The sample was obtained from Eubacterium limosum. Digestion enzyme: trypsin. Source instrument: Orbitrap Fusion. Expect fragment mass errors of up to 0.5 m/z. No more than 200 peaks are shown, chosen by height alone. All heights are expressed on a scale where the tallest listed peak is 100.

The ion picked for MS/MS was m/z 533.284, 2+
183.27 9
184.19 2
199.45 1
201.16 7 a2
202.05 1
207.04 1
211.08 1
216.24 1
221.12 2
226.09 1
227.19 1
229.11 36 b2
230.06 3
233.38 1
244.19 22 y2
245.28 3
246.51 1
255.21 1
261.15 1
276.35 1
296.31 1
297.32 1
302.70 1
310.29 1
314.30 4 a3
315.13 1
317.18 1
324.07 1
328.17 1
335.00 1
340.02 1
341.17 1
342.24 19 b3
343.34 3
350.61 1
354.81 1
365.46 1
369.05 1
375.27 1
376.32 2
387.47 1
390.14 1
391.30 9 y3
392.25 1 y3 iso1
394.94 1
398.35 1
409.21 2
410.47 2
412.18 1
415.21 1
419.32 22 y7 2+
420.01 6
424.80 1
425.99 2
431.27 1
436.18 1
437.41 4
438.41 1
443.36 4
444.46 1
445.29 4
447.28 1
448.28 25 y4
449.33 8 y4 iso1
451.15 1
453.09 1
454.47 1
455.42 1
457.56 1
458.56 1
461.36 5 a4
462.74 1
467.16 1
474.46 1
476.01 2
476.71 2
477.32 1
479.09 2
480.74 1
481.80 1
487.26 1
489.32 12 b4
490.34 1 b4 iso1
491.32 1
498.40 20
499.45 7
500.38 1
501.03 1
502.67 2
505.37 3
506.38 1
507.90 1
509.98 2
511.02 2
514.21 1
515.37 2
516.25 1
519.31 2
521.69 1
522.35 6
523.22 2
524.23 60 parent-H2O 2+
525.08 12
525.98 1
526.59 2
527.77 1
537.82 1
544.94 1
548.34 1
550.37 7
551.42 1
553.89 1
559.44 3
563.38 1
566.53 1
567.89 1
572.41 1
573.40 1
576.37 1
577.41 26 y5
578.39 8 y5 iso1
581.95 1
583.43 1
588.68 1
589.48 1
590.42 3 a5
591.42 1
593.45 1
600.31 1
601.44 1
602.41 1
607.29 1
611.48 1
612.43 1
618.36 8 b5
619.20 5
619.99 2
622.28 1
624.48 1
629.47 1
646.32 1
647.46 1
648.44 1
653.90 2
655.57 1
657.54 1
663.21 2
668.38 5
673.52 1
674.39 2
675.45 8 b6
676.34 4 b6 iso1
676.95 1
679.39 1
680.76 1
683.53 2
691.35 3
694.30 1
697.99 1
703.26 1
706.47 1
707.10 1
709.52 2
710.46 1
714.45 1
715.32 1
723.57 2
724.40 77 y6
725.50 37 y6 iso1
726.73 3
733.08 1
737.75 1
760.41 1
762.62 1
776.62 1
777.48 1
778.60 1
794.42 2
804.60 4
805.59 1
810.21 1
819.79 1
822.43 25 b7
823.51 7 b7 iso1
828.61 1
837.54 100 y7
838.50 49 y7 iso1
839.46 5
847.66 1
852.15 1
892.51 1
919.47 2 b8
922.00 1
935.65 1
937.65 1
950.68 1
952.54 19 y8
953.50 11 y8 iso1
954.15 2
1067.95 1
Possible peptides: {"IDIFEGFPK": "99%"}
Modifications: none
Calculated mass: 1064.5542 Da
Source protein: Adenine phosphoribosyltransferase (apt, A0AAC9W333)
Residues: 7-15
Taxon: Eubacterium limosum
Precursor neutral mass: 1064.553 Da
Stretches of unproven order: none